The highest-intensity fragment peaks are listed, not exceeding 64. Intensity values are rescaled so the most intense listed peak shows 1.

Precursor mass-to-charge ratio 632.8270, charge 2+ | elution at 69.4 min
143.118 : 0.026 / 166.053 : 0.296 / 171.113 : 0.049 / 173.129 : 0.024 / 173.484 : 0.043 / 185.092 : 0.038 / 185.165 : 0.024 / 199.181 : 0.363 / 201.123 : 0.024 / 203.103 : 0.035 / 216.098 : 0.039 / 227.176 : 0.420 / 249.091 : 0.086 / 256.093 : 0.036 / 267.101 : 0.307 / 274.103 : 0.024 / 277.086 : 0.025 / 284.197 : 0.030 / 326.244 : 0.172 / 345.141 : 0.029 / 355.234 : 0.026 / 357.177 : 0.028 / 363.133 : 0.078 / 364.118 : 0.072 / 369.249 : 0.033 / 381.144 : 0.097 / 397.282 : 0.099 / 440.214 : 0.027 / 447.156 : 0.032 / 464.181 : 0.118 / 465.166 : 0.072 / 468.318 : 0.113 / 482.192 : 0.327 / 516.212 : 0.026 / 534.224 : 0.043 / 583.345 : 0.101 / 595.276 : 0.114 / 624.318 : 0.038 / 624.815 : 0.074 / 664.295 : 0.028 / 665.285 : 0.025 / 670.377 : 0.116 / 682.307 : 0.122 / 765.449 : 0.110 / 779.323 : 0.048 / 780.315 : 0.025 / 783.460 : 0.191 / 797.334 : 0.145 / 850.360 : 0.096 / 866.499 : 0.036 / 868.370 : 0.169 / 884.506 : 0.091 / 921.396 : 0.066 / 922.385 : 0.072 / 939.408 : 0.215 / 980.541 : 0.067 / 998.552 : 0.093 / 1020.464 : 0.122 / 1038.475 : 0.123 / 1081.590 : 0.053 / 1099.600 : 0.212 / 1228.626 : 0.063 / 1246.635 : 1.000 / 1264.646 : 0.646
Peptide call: LLVAADSITNTM(ox) - very strong, 99%
Formula: C53H93N13O20S; Theoretical neutral mass: 1263.6381 Da; Share of listed intensity explained: 81%; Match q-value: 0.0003; Order not fixed by the main ion series: none
Identified fragments: y1 +M(ox) = 166.053; y2 +T = 267.101; y3 +N = 381.144; y4 +T = 482.192; y5 +I = 595.276; y6 +S = 682.307; y7 +D = 797.334; y8 +A = 868.370; y9 +A = 939.408; y10 +V = 1038.475; b2 +LL = 227.176; b3 +V = 326.244; b4 +A = 397.282; b5 +A = 468.318; b6 +D = 583.345; b7 +S = 670.377; b8 +I = 783.460; b9 +T = 884.506; b10 +N = 998.552; b11 +T = 1099.600; y2-CH4SO = 203.103; y2-H2O = 249.091; y3-H2O = 363.133; y3-NH3 = 364.118; y4-H2O = 464.181; y4-NH3 = 465.166; y6-H2O = 664.295; y6-NH3 = 665.285; y7-H2O = 779.323; y7-NH3 = 780.315; y8-H2O = 850.360; y9-H2O = 921.396; y9-NH3 = 922.385; y10-H2O = 1020.464; b8-H2O = 765.449; b9-H2O = 866.499; b10-H2O = 980.541; b11-H2O = 1081.590; a2 = 199.181; p-NH3++ = 624.318; p = 1264.646; int(VA-CO) = 143.118; int(VA) = 171.113; int(SI-CO) = 173.129; int(SI) = 201.123; int(TN) = 216.098; int(ADS-H2O) = 256.093; int(ADS) = 274.103; int(LVA) = 284.197; int(AADS) = 345.141; int(LVAA) = 355.234; int(VAAD) = 357.177

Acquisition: The sample was prepared from Homo sapiens. Conditions of this sample: run type: fraction series; strain: SK-N-MC expressing HLA-A*02:01; material: cells; health: Ewing sarcoma; treatment: untreated; extract: HLA class I peptides (bb7.2 immunoprecipitation); fraction: 3. The peptides went into the measurement without being digested by a protease. MS used: Orbitrap Fusion.